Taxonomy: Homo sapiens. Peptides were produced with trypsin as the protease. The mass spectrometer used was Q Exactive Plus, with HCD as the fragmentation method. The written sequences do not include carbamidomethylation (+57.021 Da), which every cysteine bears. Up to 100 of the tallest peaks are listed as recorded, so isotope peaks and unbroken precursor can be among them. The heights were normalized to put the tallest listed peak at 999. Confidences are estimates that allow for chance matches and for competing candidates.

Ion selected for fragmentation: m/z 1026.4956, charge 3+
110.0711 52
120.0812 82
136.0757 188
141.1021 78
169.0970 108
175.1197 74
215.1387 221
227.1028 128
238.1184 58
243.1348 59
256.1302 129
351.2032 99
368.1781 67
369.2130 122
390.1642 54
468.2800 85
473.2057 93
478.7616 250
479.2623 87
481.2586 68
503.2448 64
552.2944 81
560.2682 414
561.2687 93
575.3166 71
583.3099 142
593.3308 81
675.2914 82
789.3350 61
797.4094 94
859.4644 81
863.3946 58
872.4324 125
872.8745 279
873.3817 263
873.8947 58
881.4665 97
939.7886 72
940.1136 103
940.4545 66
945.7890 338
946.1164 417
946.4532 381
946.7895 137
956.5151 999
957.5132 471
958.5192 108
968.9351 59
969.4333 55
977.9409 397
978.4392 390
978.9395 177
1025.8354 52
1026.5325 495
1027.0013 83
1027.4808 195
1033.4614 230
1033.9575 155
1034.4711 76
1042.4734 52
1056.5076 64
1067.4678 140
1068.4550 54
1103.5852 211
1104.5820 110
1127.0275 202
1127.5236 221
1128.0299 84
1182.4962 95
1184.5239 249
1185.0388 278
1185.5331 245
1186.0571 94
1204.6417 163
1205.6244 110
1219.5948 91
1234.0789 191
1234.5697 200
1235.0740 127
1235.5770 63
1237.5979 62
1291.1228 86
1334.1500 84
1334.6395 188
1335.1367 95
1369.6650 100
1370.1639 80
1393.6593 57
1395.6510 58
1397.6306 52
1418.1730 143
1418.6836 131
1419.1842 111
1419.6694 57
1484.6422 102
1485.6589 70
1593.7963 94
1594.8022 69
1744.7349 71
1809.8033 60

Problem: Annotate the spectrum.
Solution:
ion	m/z
y(8)	956.5151
y(8) isotope	957.5132
y(8) 2+	478.7616
y(9)	1103.5852
imm(Y)	136.0757
y(10)	1204.6417
b(7)	872.4324
y(9) isotope	1104.5820
y(8) 2nd isotope	958.5192
b(12)	1484.6422
y(13) 2+	797.4094
y(13)	1593.7963
b(10)-H2O	1219.5948
y(8) 2+ isotope	479.2623
imm(F)	120.0812
y(9) 2+	552.2944
y(7)	859.4644
y(1)	175.1197
y(13) isotope	1594.8022
b(4)	481.2586
b(3)	368.1781
b(9)-H2O	1056.5076
b(10)	1237.5979
b(23) 2+	1395.6510
int. PEY	390.1642
imm(H)	110.0711
b(11)	1397.6306

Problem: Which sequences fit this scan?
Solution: VHMLYLDTTYCSPEYTFPSQQEVIR, 0.90

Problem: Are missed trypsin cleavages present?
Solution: No, none.